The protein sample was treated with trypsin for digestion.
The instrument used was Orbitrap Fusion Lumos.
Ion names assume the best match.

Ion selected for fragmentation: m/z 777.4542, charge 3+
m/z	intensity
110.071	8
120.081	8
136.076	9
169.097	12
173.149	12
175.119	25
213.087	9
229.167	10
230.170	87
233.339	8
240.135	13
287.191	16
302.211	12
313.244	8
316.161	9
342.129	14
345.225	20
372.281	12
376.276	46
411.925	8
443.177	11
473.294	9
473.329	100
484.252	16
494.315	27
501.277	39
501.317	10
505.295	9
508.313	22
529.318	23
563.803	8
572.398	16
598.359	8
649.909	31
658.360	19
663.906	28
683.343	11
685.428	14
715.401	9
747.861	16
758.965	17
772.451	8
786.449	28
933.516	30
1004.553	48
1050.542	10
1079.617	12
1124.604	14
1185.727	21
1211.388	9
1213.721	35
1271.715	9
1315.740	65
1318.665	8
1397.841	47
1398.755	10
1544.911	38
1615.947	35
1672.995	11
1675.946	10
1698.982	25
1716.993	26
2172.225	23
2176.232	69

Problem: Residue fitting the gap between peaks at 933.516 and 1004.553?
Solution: Spacing 71.037 -> alanine (A), residue mass 71.037.

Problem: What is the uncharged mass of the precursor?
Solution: Take the m/z, subtract 1.00728, multiply what remains by 3, and you get 2329.341 Da.

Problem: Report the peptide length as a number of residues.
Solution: Residue count: 18.

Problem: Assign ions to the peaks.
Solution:
- y(1) +R, 175.119
- y(5), 501.277
- y(8) +ATI, 786.449
- y(9) +F, 933.516
- y(10) +A, 1004.553
- y(13) +PTI, 1315.740
- y(14) +K(tmt), 1672.995
- b(1) +(tmt)-G, 287.191
- b(3) +LE, 529.318
- b(4) +E, 658.360
- b(5)(2+) +K(tmt), 508.313
- b(7) +PT, 1213.721
- b(8)(2+) +I, 663.906
- b(9) +A, 1397.841
- b(10) +F, 1544.911
- b(11) +A, 1615.947
- b(12) +T, 1716.993
- y(3)-17, 316.161
- y(5)-17, 484.252
- b(7)-18(2+), 598.359
- b(12)-18, 1698.982
- a(2), 372.281
- a(7), 1185.727
- int. PA, 169.097
- int. PAA, 240.135
- imm F, 120.081
- whole tag, 230.170

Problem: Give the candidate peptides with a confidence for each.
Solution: (tmt)-GLEEK(tmt)PTIAFATIPAASR
Posterior probability: 99%
Other contenders: none in contention

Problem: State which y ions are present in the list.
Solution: y1, y5, y8, y9, y10, y13 and y14.